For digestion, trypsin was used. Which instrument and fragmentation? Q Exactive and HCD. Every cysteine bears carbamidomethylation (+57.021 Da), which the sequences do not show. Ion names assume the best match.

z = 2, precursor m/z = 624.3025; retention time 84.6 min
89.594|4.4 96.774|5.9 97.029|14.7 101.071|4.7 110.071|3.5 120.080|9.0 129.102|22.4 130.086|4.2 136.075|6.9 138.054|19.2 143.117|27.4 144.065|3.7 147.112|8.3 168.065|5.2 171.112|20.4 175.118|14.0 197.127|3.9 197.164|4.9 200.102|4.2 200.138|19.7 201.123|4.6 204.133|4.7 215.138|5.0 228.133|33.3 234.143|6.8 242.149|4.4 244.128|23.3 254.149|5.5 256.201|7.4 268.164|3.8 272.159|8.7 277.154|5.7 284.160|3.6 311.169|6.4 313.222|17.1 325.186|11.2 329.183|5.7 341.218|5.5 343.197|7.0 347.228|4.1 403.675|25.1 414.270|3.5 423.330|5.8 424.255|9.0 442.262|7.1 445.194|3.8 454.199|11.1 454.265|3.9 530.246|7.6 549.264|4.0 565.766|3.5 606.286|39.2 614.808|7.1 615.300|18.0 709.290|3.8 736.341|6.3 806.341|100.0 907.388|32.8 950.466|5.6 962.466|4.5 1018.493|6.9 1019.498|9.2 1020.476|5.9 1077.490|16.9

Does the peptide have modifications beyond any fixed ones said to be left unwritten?
No, there is none to report.

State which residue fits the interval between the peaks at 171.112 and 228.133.
Between the peaks lies a gap of 57.021, matching glycine (G), for which the residue mass is 57.021.

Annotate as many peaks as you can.
175.118 y1 +R, 549.264 y5, 709.290 y6 +C, 806.341 y7 +P, 403.675 y7²⁺, 907.388 y8 +T, 454.199 y8²⁺, 1020.476 y9 +L, 1077.490 y10 +G, 171.112 b2 +VA, 228.133 b3 +G, 341.218 b4 +L, 442.262 b5 +T, 445.194 y8-H2O²⁺, 530.246 y10-H2O²⁺, 565.766 y11-H2O²⁺, 424.255 b5-H2O, 143.117 a2, 200.138 a3, 313.222 a4, 414.270 a5, 615.300 parent-H2O²⁺, 197.127 int. LT-H2O, 215.138 int. LT, 242.149 int. AGL, 254.149 int. GLT-H2O, 272.159 int. GLT, 343.197 int. AGLT

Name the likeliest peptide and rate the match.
{"VAGLTPCSESAR": 0.99}

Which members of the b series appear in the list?
b2, b3, b4 and b5.

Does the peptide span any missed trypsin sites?
No.

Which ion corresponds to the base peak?
That's y7 at m/z 806.341, in other words the last 7 residues (PCSESAR), charge 1+.

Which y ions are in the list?
y1, y5, y6, y7, y8, y9 and y10.